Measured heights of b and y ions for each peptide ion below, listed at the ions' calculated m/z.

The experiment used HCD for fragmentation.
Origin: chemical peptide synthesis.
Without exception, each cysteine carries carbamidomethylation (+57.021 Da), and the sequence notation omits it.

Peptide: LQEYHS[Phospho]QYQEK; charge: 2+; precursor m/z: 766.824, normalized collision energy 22
147.113: 440 y1+
242.150: 940 b2+
276.155: 500 y2+
371.193: 590 b3+
404.214: 470 y3+
567.277: 250 y4+
646.253: 1000 y9++
671.315: 560 b5+
693.772: 460 b10++
695.336: 490 y5+
710.282: 290 y10++
862.334: 450 y6+
999.393: 410 y7+
1129.435: 400 b8+
1162.456: 380 y8+
1257.494: 580 b9+
1291.499: 470 y9+
1386.536: 230 b10+

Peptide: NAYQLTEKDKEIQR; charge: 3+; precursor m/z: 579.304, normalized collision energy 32
175.119: 80 y1+
186.087: 370 b2+
303.178: 50 y2+
337.203: 30 y5++
349.151: 190 b3+
394.717: 20 y6++
416.262: 110 y3+
458.764: 100 y7++
477.209: 20 b4+
523.285: 70 y8++
545.304: 150 y4+
573.809: 370 y9++
630.351: 600 y10++
673.399: 130 y5+
694.381: 450 y11++
775.912: 1000 y12++
781.396: 40 b13++
788.426: 110 y6+
811.431: 170 y13++
916.521: 60 y7+
1045.564: 40 y8+
1146.611: 70 y9+
1259.695: 40 y10+

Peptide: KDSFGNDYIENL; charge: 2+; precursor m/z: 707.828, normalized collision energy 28
132.102: 210 y1+
244.129: 80 b2+
246.145: 720 y2+
331.161: 60 b3+
375.187: 190 y3+
382.664: 50 b7++
464.196: 80 b8++
478.230: 100 b4+
488.271: 40 y4+
520.738: 70 b9++
535.251: 40 b5+
585.259: 70 b10++
642.281: 40 b11++
649.294: 80 b6+
764.321: 410 b7+
927.384: 1000 b8+
937.426: 10 y8+
1040.468: 890 b9+
1169.511: 660 b10+
1283.554: 90 b11+

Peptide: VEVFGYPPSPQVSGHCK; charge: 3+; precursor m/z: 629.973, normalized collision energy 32
147.113: 20 y1+
229.118: 390 b2+
307.143: 60 y2+
328.187: 70 b3+
444.202: 20 y3+
456.721: 70 y8++
500.237: 20 y9++
501.224: 20 y4+
548.764: 60 y10++
597.290: 1000 y11++
678.822: 20 y12++
687.324: 50 y6+
695.340: 10 b6+
780.867: 10 y14++
815.383: 20 y7+
912.436: 100 y8+
999.468: 40 y9+
1096.520: 120 y10+
1193.573: 110 y11+